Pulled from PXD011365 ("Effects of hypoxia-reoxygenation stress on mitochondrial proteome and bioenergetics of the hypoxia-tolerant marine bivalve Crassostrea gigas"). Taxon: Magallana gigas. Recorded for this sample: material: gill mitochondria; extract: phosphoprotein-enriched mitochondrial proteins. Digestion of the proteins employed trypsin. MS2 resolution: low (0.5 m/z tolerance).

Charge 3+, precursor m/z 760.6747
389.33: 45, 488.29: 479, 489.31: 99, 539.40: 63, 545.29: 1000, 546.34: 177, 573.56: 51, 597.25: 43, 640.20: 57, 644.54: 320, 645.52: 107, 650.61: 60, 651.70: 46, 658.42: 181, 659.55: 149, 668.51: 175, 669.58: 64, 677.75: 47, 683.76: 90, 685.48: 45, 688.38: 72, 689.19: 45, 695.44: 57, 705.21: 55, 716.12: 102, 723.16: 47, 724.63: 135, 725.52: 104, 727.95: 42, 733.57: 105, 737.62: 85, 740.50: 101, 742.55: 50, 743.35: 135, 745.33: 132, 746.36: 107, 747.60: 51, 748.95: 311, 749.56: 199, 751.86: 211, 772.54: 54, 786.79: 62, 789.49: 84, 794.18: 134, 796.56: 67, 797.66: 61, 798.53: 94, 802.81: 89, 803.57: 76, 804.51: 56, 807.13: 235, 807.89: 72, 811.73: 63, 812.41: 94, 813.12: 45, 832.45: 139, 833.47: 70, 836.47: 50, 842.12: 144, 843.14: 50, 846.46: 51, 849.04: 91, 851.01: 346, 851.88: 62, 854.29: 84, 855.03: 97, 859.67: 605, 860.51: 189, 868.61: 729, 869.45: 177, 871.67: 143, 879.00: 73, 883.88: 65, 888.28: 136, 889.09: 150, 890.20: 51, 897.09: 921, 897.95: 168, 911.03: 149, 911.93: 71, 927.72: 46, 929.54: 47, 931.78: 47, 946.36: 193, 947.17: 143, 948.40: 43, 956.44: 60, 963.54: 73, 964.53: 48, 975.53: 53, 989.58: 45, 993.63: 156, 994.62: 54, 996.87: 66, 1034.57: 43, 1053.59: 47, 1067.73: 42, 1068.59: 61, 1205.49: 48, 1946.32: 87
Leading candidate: EKENENAMEELMSSLGPSER (confidence 0.99)
Formula: C91H150N26O38S2
Precursor error: -1.0 ppm
Backbone bonds with an ion: 10 of 19
Order not shown by the fragments: E1-A7, E10-L11, P17-E19
Assigned peaks:
y4 488.29
y4 13C 489.31
y5 545.29
y5 13C 546.34
y6 658.42
y13-H2O^2+ or b12^2+ 724.63
y13^2+ 733.57
y7 745.33
b14-H2O^2+ 802.81
y8 832.45
y8 13C 833.47
b15-H2O^2+ 859.67
b15^2+ 868.61
b16^2+ 897.09
b8 946.36
b8 13C 947.17
y9 963.54
y9 13C 964.53
b19^2+ 1053.59
y11 1205.49